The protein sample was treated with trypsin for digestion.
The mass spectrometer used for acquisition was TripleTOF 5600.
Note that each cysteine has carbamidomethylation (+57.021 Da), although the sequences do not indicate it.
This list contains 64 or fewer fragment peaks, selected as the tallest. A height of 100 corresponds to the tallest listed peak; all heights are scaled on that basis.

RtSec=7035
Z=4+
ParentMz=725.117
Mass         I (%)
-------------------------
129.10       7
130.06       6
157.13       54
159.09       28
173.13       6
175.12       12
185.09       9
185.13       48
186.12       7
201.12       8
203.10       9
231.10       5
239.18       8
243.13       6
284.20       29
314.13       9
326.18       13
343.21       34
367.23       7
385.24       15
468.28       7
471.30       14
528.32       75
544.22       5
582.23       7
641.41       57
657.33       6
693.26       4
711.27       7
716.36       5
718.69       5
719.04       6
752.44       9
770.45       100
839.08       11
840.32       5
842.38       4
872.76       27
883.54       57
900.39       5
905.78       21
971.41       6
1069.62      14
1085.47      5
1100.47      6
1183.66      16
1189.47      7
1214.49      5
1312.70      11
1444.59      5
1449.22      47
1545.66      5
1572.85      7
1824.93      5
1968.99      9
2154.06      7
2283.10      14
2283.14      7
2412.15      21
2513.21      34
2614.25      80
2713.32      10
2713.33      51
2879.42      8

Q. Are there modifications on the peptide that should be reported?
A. None.

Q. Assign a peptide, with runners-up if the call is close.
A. ALVTTEEGQGSHDFIENWLEIGKPAR [99%]

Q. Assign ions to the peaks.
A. 175.12 (y1 +R), 343.21 (y3 +PA), 471.30 (y4 +K), 528.32 (y5 +G), 641.41 (y6 +I), 770.45 (y7 +E), 883.54 (y8 +L), 1069.62 (y9 +W), 1183.66 (y10 +N), 1312.70 (y11 +E), 1572.85 (y13 +FI), 1824.93 (y15 +HD), 1968.99 (y17 +GS), 2154.06 (y19 +GQ), 718.69 (y19^3+), 2283.10 (y20 +E), 2412.15 (y21 +E), 2513.21 (y22 +T), 2614.25 (y23 +T), 2713.32 (y24 +V), 185.13 (b2 +AL), 284.20 (b3 +V), 385.24 (b4 +T), 326.18 (y3-NH3), 752.44 (y7-H2O), 367.23 (b4-H2O), 468.28 (b5-H2O), 157.13 (a2), 1449.22 (prec^2+), 173.13 (VT-CO internal), 186.12 (GK internal), 201.12 (VT internal), 231.10 (TE internal), 159.09 (Imm-W)

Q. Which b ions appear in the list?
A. b2, b3 and b4.

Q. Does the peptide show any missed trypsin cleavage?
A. The peptide contains none.

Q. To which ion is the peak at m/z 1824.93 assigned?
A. At m/z 1824.93 the ion is y15, which denotes the last 15 residues (HDFIENWLEIGKPAR), charge 1+.

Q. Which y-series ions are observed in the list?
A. y1, y3, y4, y5, y6, y7, y8, y9, y10, y11, y13, y15, y17, y19, y20, y21, y22, y23 and y24.